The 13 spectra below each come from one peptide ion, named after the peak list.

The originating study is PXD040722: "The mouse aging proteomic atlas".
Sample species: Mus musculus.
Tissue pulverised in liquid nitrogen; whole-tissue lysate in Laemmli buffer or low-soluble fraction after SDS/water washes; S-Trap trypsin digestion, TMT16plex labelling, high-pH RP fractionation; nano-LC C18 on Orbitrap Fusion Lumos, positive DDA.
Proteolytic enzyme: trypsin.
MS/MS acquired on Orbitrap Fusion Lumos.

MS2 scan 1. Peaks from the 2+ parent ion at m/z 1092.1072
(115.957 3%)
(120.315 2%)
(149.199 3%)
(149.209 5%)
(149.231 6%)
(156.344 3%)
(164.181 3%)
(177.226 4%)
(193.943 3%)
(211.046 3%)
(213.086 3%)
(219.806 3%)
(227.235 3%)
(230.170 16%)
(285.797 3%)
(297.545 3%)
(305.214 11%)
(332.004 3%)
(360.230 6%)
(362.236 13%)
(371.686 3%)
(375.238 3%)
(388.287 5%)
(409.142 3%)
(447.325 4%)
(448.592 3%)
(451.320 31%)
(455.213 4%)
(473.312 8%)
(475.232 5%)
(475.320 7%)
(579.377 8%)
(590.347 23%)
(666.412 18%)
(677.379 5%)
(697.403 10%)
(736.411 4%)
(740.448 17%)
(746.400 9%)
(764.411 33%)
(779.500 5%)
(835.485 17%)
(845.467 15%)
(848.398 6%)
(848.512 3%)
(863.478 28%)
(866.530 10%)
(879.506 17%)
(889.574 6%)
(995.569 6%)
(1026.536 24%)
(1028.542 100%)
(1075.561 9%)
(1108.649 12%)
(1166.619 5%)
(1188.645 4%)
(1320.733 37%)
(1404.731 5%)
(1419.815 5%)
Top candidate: [TMTpro]-GIDSSVPDIESLSQK[TMTpro]
Confidence: 99%
Mass error: +0.9 ppm
Matched intensity: 52%
Order taken from the database: P7-D8
Peak labels: 213.086 (PD internal), 305.214 (intact tag), 362.236 (b1), 447.325 (a2), 451.320 (y1), 455.213 (PDIE internal), 475.320 (b2), 579.377 (y2), 590.347 (b3), 666.412 (y3), 677.379 (b4), 736.411 (a5), 746.400 (b5-H2O), 764.411 (b5), 779.500 (y4), 835.485 (a6), 845.467 (b6-H2O), 848.512 (y5-H2O), 863.478 (b6), 866.530 (y5), 995.569 (y6), 1075.561 (b8), 1108.649 (y7), 1188.645 (b9), 1320.733 (y9)

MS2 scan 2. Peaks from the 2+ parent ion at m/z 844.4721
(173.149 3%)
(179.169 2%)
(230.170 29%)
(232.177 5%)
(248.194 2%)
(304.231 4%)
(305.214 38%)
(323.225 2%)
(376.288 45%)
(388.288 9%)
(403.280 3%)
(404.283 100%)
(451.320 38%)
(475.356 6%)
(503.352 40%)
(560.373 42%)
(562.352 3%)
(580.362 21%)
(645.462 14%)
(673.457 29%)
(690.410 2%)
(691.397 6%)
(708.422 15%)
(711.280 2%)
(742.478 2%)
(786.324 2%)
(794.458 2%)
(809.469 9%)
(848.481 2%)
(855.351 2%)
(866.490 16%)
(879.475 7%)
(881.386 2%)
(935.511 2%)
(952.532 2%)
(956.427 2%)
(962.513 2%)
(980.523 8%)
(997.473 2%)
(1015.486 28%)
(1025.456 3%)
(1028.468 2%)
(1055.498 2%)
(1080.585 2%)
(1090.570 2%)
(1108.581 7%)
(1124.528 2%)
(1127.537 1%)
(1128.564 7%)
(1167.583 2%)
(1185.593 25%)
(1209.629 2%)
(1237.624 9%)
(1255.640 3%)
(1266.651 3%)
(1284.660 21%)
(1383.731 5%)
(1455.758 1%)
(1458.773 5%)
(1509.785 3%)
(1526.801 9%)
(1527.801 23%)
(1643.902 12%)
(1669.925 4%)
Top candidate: [+304.2071]-VVGIC[+45.9877]GTQEK[+304.2071]
Confidence: 90%
Peak labels: 305.214 (intact tag), 376.288 (a1), 404.283 (b1), 451.320 (y1), 475.356 (a2), 503.352 (b2), 560.373 (b3), 562.352 (y2-H2O), 580.362 (y2), 645.462 (a4), 673.457 (b4), 690.410 (y3-H2O), 691.397 (y3-NH3), 708.422 (y3), 809.469 (y4), 848.481 (y5-H2O), 866.490 (y5), 879.475 (b6), 952.532 (a7), 962.513 (b7-H2O), 980.523 (b7), 997.473 (y6-H2O), 1015.486 (y6), 1080.585 (a8), 1090.570 (b8-H2O), 1108.581 (b8), 1128.564 (y7), 1167.583 (y8-H2O), 1185.593 (y8), 1209.629 (a9), 1237.624 (b9), 1266.651 (y9-H2O), 1284.660 (y9)

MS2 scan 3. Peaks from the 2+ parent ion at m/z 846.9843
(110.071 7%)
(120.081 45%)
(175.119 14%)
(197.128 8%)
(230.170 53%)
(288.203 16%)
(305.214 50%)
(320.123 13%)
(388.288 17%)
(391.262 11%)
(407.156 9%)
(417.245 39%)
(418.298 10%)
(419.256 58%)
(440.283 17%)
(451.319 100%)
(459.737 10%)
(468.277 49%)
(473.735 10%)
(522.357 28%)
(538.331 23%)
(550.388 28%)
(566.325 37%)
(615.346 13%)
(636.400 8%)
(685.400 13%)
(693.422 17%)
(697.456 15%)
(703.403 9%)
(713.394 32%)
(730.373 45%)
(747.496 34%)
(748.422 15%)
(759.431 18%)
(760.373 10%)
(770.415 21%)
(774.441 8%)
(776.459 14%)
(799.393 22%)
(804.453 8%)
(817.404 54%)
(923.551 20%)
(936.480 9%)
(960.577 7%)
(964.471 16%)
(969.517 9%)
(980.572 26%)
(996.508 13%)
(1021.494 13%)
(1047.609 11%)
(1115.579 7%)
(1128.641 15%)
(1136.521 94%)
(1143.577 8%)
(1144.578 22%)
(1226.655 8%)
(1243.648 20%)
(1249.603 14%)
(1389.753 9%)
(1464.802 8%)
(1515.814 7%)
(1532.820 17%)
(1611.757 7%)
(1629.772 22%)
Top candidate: [TMTpro]-NFFGPEFVK[TMTpro]
Confidence: 99%
Mass error: +0.5 ppm
Matched intensity: 36%
Order taken from the database: P5-E6
Peak labels: 120.081 (imm F), 305.214 (intact tag), 391.262 (a1), 419.256 (b1), 451.319 (y1), 538.331 (a2), 550.388 (y2), 566.325 (b2), 685.400 (a3), 697.456 (y3), 713.394 (b3), 770.415 (b4), 923.551 (y5), 980.572 (y6), 996.508 (b6), 1115.579 (a7), 1143.577 (b7)

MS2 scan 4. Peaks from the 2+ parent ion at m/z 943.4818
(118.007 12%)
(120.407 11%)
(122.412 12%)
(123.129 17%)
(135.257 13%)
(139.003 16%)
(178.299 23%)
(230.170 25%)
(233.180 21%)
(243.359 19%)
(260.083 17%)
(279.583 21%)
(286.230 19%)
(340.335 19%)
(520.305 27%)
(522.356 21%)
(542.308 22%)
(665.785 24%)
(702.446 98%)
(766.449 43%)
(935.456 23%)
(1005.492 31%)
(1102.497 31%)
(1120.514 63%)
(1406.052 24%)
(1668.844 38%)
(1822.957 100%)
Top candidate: [TMTpro]-SQGGGNEADPM[Oxidation]AK[TMTpro]
Confidence: 90%
Mass error: -0.3 ppm
Matched intensity: 40%
Order taken from the database: S1-Q2, G3-A8, P10-M11, A12-K13
Peak labels: 520.305 (b2), 522.356 (y2), 702.446 (y4-CH4SO), 766.449 (y4), 1005.492 (b8), 1102.497 (b9-H2O), 1120.514 (b9)

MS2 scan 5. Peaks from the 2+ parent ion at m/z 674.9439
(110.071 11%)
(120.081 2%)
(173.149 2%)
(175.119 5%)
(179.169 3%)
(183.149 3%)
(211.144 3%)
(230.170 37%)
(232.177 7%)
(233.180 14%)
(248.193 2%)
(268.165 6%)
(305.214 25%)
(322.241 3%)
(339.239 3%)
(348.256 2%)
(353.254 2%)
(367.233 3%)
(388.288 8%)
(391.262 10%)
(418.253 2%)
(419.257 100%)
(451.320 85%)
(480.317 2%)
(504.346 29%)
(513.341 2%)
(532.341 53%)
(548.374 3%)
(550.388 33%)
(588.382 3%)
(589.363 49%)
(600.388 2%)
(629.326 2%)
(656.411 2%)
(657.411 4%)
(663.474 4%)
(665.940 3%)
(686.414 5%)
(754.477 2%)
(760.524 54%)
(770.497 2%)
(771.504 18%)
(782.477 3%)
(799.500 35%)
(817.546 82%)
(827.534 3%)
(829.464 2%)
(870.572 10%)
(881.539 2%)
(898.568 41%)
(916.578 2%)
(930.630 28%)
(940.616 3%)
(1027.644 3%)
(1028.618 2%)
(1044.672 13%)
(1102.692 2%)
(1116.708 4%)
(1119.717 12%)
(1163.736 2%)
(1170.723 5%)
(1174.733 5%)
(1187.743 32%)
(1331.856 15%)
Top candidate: [TMTpro]-NIGPLVK[TMTpro]
Confidence: 99%
Mass error: -0.2 ppm
Matched intensity: 74%
Order taken from the database: none
Peak labels: 183.149 (PL-CO internal), 211.144 (PL internal), 268.165 (IGP internal), 305.214 (intact tag), 367.233 (GPLV internal), 391.262 (a1), 419.257 (b1), 451.320 (y1), 504.346 (a2), 532.341 (b2), 550.388 (y2), 589.363 (b3), 663.474 (y3), 665.940 (p-H2O^2+), 686.414 (b4), 760.524 (y4), 771.504 (a5), 782.477 (b5-NH3), 799.500 (b5), 817.546 (y5), 870.572 (a6), 881.539 (b6-NH3), 898.568 (b6), 930.630 (y6)

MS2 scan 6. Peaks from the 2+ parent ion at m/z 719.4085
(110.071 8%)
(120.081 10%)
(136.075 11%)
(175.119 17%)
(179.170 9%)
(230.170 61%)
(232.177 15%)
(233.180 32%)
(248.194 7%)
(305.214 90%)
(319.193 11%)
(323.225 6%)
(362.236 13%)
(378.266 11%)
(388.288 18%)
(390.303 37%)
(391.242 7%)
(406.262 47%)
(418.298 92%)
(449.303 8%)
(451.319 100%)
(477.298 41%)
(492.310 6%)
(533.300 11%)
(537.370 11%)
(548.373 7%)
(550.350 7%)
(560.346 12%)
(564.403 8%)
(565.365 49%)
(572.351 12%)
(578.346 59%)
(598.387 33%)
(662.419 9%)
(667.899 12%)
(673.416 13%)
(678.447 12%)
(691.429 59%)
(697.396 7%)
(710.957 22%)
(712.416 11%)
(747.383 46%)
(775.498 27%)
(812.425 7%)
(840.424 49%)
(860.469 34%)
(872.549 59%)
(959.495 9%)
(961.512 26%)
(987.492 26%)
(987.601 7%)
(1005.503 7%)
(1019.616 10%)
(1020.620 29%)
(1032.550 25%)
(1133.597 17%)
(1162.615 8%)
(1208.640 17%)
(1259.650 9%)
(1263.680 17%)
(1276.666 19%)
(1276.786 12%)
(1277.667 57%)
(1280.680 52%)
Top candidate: [+304.2071]-TATLC[+45.9877]FK[+304.2071]
Confidence: 90%
Peak labels: 120.081 (imm F), 305.214 (intact tag), 378.266 (a1), 406.262 (b1), 449.303 (a2), 451.319 (y1), 477.298 (b2), 550.350 (a3), 578.346 (b3), 598.387 (y2), 673.416 (b4-H2O), 691.429 (b4), 747.383 (y3), 812.425 (a5), 840.424 (b5), 860.469 (y4), 959.495 (a6), 961.512 (y5), 987.492 (b6), 1032.550 (y6)

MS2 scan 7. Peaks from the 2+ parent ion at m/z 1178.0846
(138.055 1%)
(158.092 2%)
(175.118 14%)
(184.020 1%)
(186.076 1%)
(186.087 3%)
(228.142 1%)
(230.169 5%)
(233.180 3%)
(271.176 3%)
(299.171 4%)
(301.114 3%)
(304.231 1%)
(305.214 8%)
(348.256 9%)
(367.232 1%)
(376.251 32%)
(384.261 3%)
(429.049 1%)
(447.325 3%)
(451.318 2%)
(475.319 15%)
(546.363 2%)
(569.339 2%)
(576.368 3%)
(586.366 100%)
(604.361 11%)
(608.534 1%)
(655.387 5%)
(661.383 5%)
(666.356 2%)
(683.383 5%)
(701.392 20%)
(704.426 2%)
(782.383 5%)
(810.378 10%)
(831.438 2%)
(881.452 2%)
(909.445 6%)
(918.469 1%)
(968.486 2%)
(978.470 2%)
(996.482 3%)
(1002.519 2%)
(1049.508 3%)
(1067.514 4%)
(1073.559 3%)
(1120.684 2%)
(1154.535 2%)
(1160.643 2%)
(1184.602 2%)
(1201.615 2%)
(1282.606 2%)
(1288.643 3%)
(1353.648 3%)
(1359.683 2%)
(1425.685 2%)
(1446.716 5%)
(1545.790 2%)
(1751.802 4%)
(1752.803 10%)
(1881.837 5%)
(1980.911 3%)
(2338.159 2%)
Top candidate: [+304.2071]-AVEGC[+45.9877]VSASQAATEDGQLLR
Confidence: 90%
Peak labels: 158.092 (y1-NH3), 175.118 (y1), 186.087 (GQ internal), 271.176 (y2-NH3), 299.171 (GQL internal), 301.114 (DGQ internal), 305.214 (intact tag), 348.256 (a1), 376.251 (b1), 384.261 (y3-NH3), 447.325 (a2), 475.319 (b2), 569.339 (y5-NH3), 576.368 (a3), 586.366 (y5), 604.361 (b3), 661.383 (b4), 683.383 (y6-H2O), 701.392 (y6), 782.383 (a5), 810.378 (b5), 881.452 (a6), 909.445 (b6), 968.486 (a7), 978.470 (b7-H2O), 996.482 (b7), 1002.519 (y9), 1049.508 (b8-H2O), 1067.514 (b8), 1073.559 (y10), 1201.615 (y11), 1282.606 (b10), 1288.643 (y12), 1353.648 (b11), 1359.683 (y13), 1446.716 (y14), 1545.790 (y15), 1751.802 (y17)

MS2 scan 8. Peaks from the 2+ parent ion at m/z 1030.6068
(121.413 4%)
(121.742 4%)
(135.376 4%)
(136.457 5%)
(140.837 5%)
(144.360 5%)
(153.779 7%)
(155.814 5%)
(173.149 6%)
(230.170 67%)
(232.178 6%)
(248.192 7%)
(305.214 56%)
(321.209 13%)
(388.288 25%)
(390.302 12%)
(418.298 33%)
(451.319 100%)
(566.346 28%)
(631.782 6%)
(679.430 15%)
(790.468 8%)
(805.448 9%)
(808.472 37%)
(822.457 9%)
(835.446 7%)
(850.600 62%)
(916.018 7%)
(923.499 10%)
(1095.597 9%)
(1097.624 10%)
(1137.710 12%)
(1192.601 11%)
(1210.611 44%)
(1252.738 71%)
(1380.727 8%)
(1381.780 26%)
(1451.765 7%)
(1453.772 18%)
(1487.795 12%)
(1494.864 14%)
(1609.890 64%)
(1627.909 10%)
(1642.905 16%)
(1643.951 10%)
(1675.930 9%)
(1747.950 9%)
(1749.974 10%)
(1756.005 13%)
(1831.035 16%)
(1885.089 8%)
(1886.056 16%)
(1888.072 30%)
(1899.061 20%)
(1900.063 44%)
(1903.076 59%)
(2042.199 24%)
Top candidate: [TMTpro]-LK[TMTpro]GTEDELDK[TMTpro]
Confidence: 99%
Mass error: +0.4 ppm
Matched intensity: 54%
Order taken from the database: G3-E5
Peak labels: 305.214 (intact tag), 390.302 (a1), 418.298 (b1), 451.319 (y1), 566.346 (y2), 679.430 (y3), 790.468 (y4-H2O), 805.448 (b9^2+), 808.472 (y4), 850.600 (b2), 923.499 (y5), 1137.710 (b5), 1192.601 (y8-H2O), 1210.611 (y8), 1252.738 (b6), 1381.780 (b7), 1494.864 (b8), 1609.890 (b9), 1642.905 (y9)

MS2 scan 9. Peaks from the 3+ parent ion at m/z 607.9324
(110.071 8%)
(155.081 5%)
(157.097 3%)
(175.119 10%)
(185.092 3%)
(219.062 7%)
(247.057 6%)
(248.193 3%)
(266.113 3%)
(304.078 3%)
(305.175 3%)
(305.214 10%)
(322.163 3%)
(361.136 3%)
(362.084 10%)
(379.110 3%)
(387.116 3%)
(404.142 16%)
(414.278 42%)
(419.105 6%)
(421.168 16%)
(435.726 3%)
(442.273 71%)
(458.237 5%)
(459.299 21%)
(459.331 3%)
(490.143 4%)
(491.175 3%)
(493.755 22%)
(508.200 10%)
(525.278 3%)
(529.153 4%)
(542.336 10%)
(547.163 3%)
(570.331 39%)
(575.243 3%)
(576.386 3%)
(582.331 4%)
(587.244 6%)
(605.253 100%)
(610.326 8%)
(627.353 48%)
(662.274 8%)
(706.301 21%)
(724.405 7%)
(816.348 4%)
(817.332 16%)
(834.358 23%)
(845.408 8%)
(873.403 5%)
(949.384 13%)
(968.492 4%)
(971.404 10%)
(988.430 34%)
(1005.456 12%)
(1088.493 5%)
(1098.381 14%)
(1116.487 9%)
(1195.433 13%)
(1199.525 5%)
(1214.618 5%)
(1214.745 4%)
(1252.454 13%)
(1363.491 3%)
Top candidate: [+304.2071]-HQGPC[+45.9877]DQTPSPC[+45.9877]R
Confidence: 90%
Peak labels: 110.071 (imm H), 155.081 (GP internal), 157.097 (PS-CO internal), 175.119 (y1), 185.092 (PS internal), 219.062 (PC[+45.9877]-CO internal), 247.057 (PC[+45.9877] internal), 304.078 (GPC[+45.9877] internal), 305.175 (b3-H2O^2+), 305.214 (intact tag), 362.084 (PC[+45.9877]D internal), 404.142 (y3-NH3), 414.278 (a1), 419.105 (GPC[+45.9877]D internal), 421.168 (y3), 442.273 (b1), 490.143 (PC[+45.9877]DQ internal), 491.175 (y4-NH3), 508.200 (y4), 542.336 (a2), 570.331 (b2), 587.244 (y5-H2O), 605.253 (y5), 610.326 (b3-NH3), 627.353 (b3), 706.301 (y6), 724.405 (b4), 816.348 (y7-H2O), 817.332 (y7-NH3), 834.358 (y7), 845.408 (a5), 873.403 (b5), 949.384 (y8), 971.404 (b6-NH3), 988.430 (b6), 1088.493 (a7), 1098.381 (y9), 1116.487 (b7), 1195.433 (y10), 1199.525 (b8-H2O), 1252.454 (y11), 1363.491 (y12-NH3)

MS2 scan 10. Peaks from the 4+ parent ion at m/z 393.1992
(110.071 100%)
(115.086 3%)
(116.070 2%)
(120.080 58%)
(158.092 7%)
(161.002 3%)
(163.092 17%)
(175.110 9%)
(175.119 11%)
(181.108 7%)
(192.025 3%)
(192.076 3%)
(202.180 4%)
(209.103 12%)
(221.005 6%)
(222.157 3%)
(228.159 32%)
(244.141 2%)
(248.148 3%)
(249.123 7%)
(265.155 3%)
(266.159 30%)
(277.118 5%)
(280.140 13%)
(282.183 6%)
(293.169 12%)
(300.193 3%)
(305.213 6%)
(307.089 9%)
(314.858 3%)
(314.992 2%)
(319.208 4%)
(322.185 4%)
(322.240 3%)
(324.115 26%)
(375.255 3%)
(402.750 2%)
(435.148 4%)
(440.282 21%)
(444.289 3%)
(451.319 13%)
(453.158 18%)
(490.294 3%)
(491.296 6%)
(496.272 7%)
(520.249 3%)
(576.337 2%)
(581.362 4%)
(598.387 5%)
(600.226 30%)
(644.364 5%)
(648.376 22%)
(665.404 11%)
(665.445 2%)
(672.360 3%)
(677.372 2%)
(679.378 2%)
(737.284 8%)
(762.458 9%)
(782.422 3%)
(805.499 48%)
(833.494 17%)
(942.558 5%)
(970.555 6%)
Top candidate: [+304.2071]-RFGPAHFEC[+45.9877]R
Confidence: 90%
Peak labels: 110.071 (imm H), 120.080 (imm F), 158.092 (y1-NH3), 175.119 (y1), 181.108 (AH-CO internal), 209.103 (AH internal), 249.123 (FE-CO internal), 277.118 (FE internal), 305.213 (intact tag), 307.089 (y2-NH3), 324.115 (y2), 435.148 (y3-H2O), 453.158 (y3), 600.226 (y4), 648.376 (b3-NH3), 665.404 (b3), 737.284 (y5), 762.458 (b4), 805.499 (a5), 833.494 (b5), 942.558 (a6), 970.555 (b6)

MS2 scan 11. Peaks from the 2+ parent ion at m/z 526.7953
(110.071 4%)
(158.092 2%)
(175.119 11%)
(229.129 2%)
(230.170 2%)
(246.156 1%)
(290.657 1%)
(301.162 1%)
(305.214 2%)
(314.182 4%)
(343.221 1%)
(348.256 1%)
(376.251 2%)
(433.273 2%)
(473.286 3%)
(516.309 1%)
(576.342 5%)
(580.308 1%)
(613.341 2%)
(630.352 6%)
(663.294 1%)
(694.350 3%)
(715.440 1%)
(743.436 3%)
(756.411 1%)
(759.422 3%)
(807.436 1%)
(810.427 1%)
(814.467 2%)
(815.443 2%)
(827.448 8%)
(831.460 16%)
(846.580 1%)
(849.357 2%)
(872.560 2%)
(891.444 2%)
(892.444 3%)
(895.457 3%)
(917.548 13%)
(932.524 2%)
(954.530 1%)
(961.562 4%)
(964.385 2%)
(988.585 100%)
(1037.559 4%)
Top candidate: [TMTpro]-AGM[Oxidation]NIAR
Confidence: 90%
Mass error: -0.8 ppm
Matched intensity: 19%
Order taken from the database: none
Peak labels: 158.092 (y1-NH3), 175.119 (y1), 229.129 (y2-NH3), 246.156 (y2), 305.214 (intact tag), 348.256 (a1), 376.251 (b1), 433.273 (b2), 473.286 (y4), 516.309 (b3-CH4SO), 580.308 (b3), 613.341 (y6-CH4SO), 630.352 (b4-CH4SO), 694.350 (b4), 743.436 (b5-CH4SO), 807.436 (b5)

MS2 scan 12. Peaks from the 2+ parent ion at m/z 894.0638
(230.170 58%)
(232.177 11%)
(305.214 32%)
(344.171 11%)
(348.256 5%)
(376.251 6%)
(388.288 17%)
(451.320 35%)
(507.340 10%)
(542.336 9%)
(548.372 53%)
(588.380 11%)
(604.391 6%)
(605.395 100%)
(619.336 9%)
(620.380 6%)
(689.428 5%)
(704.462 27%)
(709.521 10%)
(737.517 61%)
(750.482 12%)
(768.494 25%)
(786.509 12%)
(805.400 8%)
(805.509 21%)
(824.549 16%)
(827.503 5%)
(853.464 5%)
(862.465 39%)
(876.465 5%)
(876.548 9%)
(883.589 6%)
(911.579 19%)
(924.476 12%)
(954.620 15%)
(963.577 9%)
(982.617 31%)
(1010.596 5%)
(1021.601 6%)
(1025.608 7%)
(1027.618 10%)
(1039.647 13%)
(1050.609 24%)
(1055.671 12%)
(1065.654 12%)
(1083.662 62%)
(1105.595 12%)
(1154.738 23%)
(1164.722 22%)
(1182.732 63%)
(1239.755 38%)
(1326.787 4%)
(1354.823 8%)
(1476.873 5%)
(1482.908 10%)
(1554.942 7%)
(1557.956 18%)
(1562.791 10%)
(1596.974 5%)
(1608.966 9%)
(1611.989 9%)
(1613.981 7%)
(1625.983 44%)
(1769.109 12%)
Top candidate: [TMTpro]-K[TMTpro]SSATVGPK[TMTpro]
Confidence: 99%
Mass error: -0.2 ppm
Matched intensity: 60%
Order taken from the database: none
Peak labels: 305.214 (intact tag), 451.320 (y1), 542.336 (b5^2+), 548.372 (y2), 605.395 (y3), 620.380 (b7^2+), 704.462 (y4), 709.521 (a1), 737.517 (b1), 805.509 (y5), 824.549 (b2), 876.548 (y6), 883.589 (a3), 911.579 (b3), 954.620 (a4), 963.577 (y7), 982.617 (b4), 1050.609 (y8), 1055.671 (a5), 1065.654 (b5-H2O), 1083.662 (b5), 1154.738 (a6), 1164.722 (b6-H2O), 1182.732 (b6), 1239.755 (b7)

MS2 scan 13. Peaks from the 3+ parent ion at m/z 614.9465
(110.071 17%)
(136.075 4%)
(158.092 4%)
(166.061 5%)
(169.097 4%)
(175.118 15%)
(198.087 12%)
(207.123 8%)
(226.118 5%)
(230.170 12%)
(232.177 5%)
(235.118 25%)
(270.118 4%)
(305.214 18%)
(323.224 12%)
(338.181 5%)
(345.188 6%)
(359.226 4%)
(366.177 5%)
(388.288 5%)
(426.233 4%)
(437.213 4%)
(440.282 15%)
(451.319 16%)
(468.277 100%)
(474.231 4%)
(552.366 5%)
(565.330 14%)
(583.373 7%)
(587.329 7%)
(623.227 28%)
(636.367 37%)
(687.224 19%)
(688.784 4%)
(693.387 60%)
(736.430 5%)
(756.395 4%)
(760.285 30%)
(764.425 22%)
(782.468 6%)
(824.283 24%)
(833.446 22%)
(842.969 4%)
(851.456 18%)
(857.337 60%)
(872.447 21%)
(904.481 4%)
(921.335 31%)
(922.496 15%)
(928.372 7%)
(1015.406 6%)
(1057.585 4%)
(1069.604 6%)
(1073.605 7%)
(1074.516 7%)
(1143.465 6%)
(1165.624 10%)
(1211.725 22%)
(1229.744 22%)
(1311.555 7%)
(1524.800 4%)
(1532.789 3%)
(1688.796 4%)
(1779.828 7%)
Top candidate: [+304.2071]-YPAGASAPHC[+45.9877]EM[+15.9949]SR
Confidence: 90%
Peak labels: 110.071 (imm H), 136.075 (imm Y), 158.092 (y1-NH3), 169.097 (PA internal), 175.118 (y1), 207.123 (PH-CO internal), 226.118 (PAG internal), 235.118 (PH internal), 305.214 (intact tag), 345.188 (y3-CH4SO), 440.282 (a1), 468.277 (b1), 474.231 (y4-CH4SO), 565.330 (b2), 623.227 (y5-CH4SO), 636.367 (b3), 687.224 (y5), 693.387 (b4), 736.430 (a5), 760.285 (y6-CH4SO), 764.425 (b5), 824.283 (y6), 833.446 (b6-H2O), 851.456 (b6), 857.337 (y7-CH4SO), 904.481 (b7-H2O), 921.335 (y7), 922.496 (b7), 928.372 (y8-CH4SO), 1015.406 (y9-CH4SO), 1143.465 (y11-CH4SO), 1311.555 (y13-CH4SO)